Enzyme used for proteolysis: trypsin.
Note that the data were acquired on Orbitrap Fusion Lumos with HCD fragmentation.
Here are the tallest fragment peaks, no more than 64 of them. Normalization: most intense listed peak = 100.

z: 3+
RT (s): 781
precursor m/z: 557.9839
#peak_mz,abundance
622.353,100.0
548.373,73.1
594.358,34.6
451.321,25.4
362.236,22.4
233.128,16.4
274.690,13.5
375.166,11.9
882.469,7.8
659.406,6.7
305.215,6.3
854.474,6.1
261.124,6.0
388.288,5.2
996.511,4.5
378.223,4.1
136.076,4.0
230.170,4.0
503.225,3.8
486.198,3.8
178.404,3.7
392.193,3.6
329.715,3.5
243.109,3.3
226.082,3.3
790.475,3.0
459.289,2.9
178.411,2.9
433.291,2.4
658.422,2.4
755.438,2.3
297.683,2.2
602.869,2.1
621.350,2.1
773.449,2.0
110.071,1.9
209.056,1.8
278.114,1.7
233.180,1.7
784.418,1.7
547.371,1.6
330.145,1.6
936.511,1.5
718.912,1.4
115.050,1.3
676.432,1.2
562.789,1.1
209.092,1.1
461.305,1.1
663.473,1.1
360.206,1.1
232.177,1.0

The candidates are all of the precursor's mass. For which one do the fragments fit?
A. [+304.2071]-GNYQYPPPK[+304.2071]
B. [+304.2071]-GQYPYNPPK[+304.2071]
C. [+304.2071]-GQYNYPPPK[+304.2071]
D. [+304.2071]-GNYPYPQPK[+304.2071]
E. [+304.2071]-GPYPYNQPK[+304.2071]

Choose E, [+304.2071]-GPYPYNQPK[+304.2071]. Matched b and y ions stand at 4 for A, 4 for B, 4 for C, 6 for D and 10 for E.

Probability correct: 99%
Ion assignments:
136.08	immonium Y
233.13	internal PY-CO
243.11	internal NQ
261.12	internal PY
274.69	y(2)++
278.11	internal YN
305.22	intact tag
362.24	b(1)
375.17	internal PYN
451.32	y(1)
459.29	b(2)
503.23	internal PYNQ
548.37	y(2)
594.36	a(3)
622.35	b(3)
658.42	y(3)-H2O
659.41	y(3)-NH3
676.43	y(3)
773.45	y(4)-NH3
790.48	y(4)
854.47	a(5)
882.47	b(5)
936.51	y(5)-NH3
996.51	b(6)